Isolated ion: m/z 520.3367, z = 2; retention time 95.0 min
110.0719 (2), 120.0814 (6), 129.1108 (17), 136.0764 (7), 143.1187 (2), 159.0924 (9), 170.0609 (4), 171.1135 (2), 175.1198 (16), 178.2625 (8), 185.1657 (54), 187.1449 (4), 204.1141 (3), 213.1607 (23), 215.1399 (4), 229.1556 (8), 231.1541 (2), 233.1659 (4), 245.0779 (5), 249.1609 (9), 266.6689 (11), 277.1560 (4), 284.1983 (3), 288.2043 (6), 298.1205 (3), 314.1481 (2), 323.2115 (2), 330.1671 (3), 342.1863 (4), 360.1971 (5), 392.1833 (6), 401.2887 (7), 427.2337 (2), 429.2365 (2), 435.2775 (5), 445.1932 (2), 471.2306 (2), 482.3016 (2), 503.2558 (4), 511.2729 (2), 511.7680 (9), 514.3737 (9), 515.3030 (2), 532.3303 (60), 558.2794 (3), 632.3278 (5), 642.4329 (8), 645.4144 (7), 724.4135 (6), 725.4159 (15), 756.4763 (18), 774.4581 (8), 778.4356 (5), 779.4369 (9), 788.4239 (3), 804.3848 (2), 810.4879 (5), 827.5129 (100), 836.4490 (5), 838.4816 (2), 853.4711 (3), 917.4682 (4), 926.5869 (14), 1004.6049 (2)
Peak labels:
175.1198 y1+
288.2043 y2+
401.2887 y3+
514.3737 y4+
642.4329 y5+
756.4763 y6+
827.5129 y7+
926.5869 y8+
213.1607 b2+
284.1983 b3+
810.4879 y7-NH3+
185.1657 a2+
143.1187 internal-VA-CO
171.1135 internal-VA
314.1481 internal-ANQ
427.2337 internal-ANQL
Ranking:
- IVANQLIIR: firm
Mods: none | Formula: C47H86N14O12 | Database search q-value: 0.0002 | Protein: Glucose-6-phosphate 1-dehydrogenase (zwf1, Q2KCB6) | Residues: 369-377

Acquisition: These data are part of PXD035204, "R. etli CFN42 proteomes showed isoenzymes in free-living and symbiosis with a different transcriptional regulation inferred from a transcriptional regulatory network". Sample organism: Rhizobium etli CFN 42. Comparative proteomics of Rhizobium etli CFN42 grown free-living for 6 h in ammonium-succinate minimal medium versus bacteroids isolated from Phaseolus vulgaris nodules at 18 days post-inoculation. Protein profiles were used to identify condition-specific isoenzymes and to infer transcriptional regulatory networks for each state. The protease used was trypsin. Mass spectrometer LTQ, fragmentation HCD.